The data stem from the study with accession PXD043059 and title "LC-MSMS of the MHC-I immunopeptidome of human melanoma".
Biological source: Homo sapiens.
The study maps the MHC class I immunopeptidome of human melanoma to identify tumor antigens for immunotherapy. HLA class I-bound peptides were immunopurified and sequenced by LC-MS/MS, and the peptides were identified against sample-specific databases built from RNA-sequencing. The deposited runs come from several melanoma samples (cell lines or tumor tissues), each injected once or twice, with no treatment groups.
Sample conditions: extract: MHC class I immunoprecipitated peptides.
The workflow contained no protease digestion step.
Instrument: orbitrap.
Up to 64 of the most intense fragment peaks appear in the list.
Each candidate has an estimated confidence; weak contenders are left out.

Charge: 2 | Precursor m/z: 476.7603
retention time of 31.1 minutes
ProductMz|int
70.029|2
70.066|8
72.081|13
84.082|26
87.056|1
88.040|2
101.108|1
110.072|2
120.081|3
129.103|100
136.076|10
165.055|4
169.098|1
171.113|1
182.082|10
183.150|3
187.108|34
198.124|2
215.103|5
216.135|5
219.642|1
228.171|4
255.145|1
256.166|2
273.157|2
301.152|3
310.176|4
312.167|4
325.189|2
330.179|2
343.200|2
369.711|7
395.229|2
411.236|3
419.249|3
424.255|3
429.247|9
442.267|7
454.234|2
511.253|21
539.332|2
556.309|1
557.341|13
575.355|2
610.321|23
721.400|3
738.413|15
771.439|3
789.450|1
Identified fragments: 182.08 y1 +Y | 310.18 y2 +K | 454.23 y4 +GS | 511.25 y5 +G | 610.32 y6 +V | 738.41 y7 +K | 369.71 y7^2+ | 419.25 y8^2+ +V | 215.10 b2 +DV | 343.20 b3 +K | 442.27 b4 +V | 556.31 b6 +GG | 771.44 b8 +SK | 325.19 b3-18 | 424.26 b4-18 | 88.04 a1 | 187.11 a2 | 198.12 internal SK-18 | 216.14 internal SK | 228.17 internal VK | 255.15 internal GSK-18 | 273.16 internal GSK | 301.15 internal VGGS | 330.18 internal GGSK | 72.08 imm(V) | 84.08 imm(K-17) | 101.11 imm(K) | 136.08 imm(Y)
Peptide matches: {"DVKVGGSKY": "confident"}
Mods: none
Formula: C42H69N11O14
Theoretical neutral mass: 951.5025 Da
Share of listed intensity explained: 56%
Bonds covered: 8 of 8
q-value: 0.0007
Species: Homo sapiens
Neutral mass: 951.506 Da
Order not shown by the fragments: none